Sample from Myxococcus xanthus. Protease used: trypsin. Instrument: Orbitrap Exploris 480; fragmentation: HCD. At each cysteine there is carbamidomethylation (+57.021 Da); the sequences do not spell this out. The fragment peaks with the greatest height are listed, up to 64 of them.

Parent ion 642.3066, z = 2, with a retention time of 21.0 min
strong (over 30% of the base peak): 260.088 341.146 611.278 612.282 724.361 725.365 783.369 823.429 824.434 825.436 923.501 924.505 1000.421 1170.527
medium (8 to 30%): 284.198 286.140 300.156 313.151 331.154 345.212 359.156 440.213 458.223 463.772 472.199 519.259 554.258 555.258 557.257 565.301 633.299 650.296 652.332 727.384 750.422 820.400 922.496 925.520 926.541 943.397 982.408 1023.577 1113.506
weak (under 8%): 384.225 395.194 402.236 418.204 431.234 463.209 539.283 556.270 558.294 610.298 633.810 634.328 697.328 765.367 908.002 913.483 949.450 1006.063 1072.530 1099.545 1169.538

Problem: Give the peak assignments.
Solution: 284.198 b3; 345.212 y3; 384.225 y4-H2O; 402.236 y4; 472.199 y8++; 557.257 y10++; 565.301 y5; 633.299 prec-H2O++; 634.328 y6-H2O; 652.332 y6; 765.367 y7-H2O; 783.369 y7; 943.397 y8; 982.408 y9-H2O; 1000.421 y9; 1113.506 y10; 1170.527 y11

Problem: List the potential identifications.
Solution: LGLGCMSYGTPK, 99%
Looks chimeric with: DGSVVVLGYTDR, charge 2, m/z 640.83; its peaks: 260.088 b3; 359.156 b4; 458.223 b5; 554.258 y4; 611.278 y5; 724.361 y6; 823.429 y7; 922.496 y8